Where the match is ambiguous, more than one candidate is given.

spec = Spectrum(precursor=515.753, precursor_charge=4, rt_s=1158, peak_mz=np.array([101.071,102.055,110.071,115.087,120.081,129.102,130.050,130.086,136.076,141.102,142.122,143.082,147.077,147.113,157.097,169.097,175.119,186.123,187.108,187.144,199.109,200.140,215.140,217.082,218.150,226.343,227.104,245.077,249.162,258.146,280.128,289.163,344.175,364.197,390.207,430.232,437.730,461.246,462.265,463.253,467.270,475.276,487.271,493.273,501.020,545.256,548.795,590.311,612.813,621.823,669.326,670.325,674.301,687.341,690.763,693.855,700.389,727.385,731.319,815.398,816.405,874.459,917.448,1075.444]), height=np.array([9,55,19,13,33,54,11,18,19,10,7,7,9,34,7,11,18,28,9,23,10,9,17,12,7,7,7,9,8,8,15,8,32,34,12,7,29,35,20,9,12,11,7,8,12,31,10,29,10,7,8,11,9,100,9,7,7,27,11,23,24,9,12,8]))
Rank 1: KATEDEGSEQK(cam)IPEATNR
Probability: 70%
Observed mass: 2058.983 Da
Identified fragments:
687.341,y6+
102.055,imm(E)
461.246,y4+
344.175,y6++
545.256,b5+
175.119,y1+
390.207,y3+
670.325,y6-NH3+
731.319,b7+
548.795,y9-NH3++
612.813,y10-H2O++
674.301,b6+
200.140,b2+
101.071,imm(Q)
669.326,y6-H2O+
1075.444,b10+
493.273,y8++
289.163,y2+
430.232,b4+
693.855,y12++
621.823,y10++

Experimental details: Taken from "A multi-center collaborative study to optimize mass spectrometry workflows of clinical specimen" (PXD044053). organism=Homo sapiens. Digested with trypsin. Fragmentation technique: HCD.